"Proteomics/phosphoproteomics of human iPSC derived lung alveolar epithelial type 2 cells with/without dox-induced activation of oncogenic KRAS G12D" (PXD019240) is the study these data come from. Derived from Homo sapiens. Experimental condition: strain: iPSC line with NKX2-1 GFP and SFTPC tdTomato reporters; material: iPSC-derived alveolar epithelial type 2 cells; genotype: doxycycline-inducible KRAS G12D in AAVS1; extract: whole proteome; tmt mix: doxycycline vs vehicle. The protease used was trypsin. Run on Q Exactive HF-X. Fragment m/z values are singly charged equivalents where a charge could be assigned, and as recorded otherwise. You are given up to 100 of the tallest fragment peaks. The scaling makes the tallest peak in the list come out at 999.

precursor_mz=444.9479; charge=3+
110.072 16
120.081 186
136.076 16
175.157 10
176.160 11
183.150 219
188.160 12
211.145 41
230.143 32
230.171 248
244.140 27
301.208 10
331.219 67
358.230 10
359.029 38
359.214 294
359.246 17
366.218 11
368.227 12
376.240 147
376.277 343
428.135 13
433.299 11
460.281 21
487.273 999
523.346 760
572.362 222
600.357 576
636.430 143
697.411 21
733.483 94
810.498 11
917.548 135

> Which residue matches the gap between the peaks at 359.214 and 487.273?
The residue matching the gap of 128.059 is glutamine (Q), residue mass 128.059.

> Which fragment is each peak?
487.273 is b2; 523.346 is y2; 600.357 is b3; 376.277 is y1; 359.214 is b1; 230.171 is whole tag; 572.362 is a3; 183.150 is internal LP-CO; 120.081 is immonium F; 636.430 is y3; 733.483 is y4; 331.219 is a1; 211.145 is internal LP; 697.411 is b4; 359.246 is y1-NH3; 810.498 is b5

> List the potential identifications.
[TMT6plex]-EQLPIFK[TMT6plex]
Match probability: 0.99

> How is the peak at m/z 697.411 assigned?
The ion b4 gives the peak at m/z 697.411; it corresponds to the first 4 residues (EQLP), charge 1+.

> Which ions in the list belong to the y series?
y1, y2, y3 and y4.

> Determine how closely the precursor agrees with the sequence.
The theoretical m/z is 444.9479, which gives an error of 0.0 ppm.